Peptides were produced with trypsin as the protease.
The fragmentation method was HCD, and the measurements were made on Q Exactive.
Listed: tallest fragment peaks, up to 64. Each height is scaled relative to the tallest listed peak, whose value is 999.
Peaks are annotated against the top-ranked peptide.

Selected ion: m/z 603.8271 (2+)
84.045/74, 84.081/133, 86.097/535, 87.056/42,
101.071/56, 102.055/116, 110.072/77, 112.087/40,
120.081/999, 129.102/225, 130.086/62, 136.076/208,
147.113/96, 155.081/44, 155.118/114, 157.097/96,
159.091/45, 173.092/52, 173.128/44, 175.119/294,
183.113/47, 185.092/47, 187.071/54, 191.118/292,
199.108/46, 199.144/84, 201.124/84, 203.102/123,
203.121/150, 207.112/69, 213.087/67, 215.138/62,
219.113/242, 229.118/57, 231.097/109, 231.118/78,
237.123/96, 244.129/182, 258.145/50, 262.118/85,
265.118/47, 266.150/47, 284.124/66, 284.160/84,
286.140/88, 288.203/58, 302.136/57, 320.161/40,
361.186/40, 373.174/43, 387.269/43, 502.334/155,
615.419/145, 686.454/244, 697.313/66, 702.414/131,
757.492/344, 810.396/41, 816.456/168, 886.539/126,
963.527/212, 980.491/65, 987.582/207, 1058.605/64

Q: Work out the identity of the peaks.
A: 175.119 y1 +R | 387.269 y3 +LV | 702.414 y6 +VSE | 816.456 y7 +N | 963.527 y8 +F | 244.129 b3 +SGV | 361.186 int(VFN) | 84.045 immonium E-18 | 86.097 immonium L/I | 87.056 immonium N | 102.055 immonium E | 112.087 immonium R-17 | 120.081 immonium F

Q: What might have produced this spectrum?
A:
1. SGVFNVSELVR, probability 99%

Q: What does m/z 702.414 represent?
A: The peak at m/z 702.414 belongs to y6, i.e. the last 6 residues (VSELVR), charge 1+.

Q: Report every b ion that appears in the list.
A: b3.

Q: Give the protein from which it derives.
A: Nuclear factor 1 B-type (NFIB, O00712), residues 215 to 225.